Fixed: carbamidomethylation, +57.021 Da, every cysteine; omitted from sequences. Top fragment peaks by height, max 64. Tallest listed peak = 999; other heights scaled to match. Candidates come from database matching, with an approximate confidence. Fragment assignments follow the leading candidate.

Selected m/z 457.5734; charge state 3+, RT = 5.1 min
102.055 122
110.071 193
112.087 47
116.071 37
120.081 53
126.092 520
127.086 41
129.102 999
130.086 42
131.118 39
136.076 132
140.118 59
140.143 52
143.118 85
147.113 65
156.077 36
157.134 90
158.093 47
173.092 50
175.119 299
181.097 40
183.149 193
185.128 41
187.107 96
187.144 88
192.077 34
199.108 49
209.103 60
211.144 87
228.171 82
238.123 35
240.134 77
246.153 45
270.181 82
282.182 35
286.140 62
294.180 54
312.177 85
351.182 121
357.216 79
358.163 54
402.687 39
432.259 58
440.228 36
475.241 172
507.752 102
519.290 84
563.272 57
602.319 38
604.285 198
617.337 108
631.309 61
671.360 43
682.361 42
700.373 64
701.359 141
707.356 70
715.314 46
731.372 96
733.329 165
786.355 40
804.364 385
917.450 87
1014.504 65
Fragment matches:
y1 +R 175.119
y2 +H 312.177
y3 +Y 475.241
y3++ 238.123
y4 +E 604.285
y5 +E 733.329
y6 +A 804.364
y6++ 402.687
y7 +I 917.450
y8 +P 1014.504
y8++ 507.752
b2 +VK 228.171
b3 +E 357.216
y1-NH3 158.093
y5-H2O 715.314
y5-H2O++ 358.163
y6-H2O 786.355
y9-H2O++ 563.272
b2-NH3 211.144
b8-NH3++ 440.228
PIA internal 282.182
E immonium 102.055
H immonium 110.071
R-NH3 immonium 112.087
Y immonium 136.076
Assignment: VKEPIAEEYHR
ID confidence: confident, 99%
Mods: none; Chemical formula: C61H95N17O19; Organism: Streptomyces coelicolor; Measured neutral mass: 1369.698 Da

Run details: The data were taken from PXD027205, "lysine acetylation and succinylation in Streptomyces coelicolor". The material is from Streptomyces coelicolor. Recorded for this sample: strain: M145; material: mycelium cells; medium: TSB with 50 mM glucose; time: log phase, 2 days. The sample was digested using trypsin. The instrument was Q Exactive HF-X, and the fragmentation method was HCD.